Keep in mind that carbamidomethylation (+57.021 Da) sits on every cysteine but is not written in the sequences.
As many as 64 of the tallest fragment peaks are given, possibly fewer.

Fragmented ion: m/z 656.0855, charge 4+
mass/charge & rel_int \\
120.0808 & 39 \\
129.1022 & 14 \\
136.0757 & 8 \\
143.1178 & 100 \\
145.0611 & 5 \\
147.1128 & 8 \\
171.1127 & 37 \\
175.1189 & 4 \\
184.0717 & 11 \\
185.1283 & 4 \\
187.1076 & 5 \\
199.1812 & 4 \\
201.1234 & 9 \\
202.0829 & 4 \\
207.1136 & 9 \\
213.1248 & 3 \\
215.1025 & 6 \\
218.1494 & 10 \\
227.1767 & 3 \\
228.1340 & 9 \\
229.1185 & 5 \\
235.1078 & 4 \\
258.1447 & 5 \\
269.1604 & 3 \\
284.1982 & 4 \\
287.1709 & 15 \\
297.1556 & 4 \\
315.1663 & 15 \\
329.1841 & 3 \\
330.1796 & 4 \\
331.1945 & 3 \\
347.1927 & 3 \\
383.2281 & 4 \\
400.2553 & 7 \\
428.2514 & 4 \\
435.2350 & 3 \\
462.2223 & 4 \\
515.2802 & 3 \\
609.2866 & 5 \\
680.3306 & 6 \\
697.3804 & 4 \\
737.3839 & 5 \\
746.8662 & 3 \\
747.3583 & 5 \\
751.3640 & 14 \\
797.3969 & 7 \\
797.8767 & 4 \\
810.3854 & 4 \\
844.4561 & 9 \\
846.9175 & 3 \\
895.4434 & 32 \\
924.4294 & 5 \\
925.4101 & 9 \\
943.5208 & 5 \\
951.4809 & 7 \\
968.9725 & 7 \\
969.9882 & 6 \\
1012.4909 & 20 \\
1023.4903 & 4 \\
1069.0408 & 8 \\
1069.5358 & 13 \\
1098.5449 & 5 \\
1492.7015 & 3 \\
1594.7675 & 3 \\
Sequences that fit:
1. AVGSGLLSFPVTHFDDQLKFDEAK (98%)
Precursor error: -1.7 ppm
Share of listed intensity explained: 73%
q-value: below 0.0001
Observed mass: 2620.313 Da
Stretches of unproven order: A1-V2, G5-L6, V11-T12, H13-L18
Peaks accounted for: 120.0808 immonium F | 129.1022 y1-H2O | 143.1178 a2 | 145.0611 internal GS | 147.1128 y1 | 171.1127 b2 | 184.0717 internal GSG-H2O | 199.1812 internal LL-CO | 201.1234 y2-NH3 | 202.0829 internal GSG | 207.1136 internal SF-CO | 218.1494 y2 | 227.1767 internal LL | 228.1340 b3 | 235.1078 internal SF | 258.1447 internal SGL | 284.1982 internal GLL | 287.1709 a4 | 297.1556 b4-H2O | 315.1663 b4 | 329.1841 y3-H2O | 347.1927 y3 | 435.2350 internal PVTH | 462.2223 y4 | 609.2866 y5 | 737.3839 y6 | 746.8662 y12^2 | 846.9175 y14^2 | 895.4434 y15^2 | 968.9725 y16^2 | 1012.4909 y17^2 | 1069.0408 y18^2 | 1069.5358 y18^2 M+1 | 1492.7015 y12

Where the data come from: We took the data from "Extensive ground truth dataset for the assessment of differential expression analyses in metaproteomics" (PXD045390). A ground-truth metaproteomics dataset built to benchmark statistical methods for differential protein abundance. Six microbes were grown in biological quadruplicate under one or two conditions (temperature, light, medium, or closely related strains) and their peptides were mixed at defined ratios into three background matrices (mouse feces, sterile corn root, gnotobiotic mouse feces), giving 13 mixes of different complexity in quadruplicate; pure cultures were also measured. The digest was prepared with trypsin. Instrument and fragmentation method: Orbitrap Exploris 480, HCD.